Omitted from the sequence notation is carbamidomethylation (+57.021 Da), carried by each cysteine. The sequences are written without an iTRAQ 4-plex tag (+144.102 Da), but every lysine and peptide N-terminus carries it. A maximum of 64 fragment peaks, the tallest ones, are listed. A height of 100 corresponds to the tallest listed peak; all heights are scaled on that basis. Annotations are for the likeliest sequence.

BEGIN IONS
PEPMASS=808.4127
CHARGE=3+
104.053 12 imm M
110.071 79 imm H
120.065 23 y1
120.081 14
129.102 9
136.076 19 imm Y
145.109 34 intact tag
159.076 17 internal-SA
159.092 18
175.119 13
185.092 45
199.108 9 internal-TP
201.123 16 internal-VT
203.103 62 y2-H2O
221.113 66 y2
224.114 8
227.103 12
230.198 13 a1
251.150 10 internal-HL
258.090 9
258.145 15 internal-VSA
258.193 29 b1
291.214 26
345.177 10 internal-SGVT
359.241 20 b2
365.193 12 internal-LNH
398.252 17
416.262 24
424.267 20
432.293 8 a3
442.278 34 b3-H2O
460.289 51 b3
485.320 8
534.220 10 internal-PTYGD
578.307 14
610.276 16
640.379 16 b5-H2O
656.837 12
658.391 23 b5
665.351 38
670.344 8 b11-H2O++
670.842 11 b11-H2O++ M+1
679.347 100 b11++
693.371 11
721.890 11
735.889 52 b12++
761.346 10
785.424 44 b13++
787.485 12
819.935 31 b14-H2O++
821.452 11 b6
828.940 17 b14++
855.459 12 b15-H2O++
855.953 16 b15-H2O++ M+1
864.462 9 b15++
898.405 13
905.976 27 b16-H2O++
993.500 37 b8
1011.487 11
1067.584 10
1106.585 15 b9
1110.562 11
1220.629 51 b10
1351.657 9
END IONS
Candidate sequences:
1) LTTPTYGDLNHLVSATMSGVTT [99%]
PTMs: only the fixed ones; Theoretical neutral mass: 2422.2172 Da; Precursor error: -0.4 ppm; Share of listed intensity explained: 72%; Bonds covered: 15 of 21

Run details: Material from Mus musculus was analysed. The sample: material: sperm; itraq mix: Cmtm4 knockout and wild type. enzyme=trypsin. For these measurements the instrument was Q Exactive.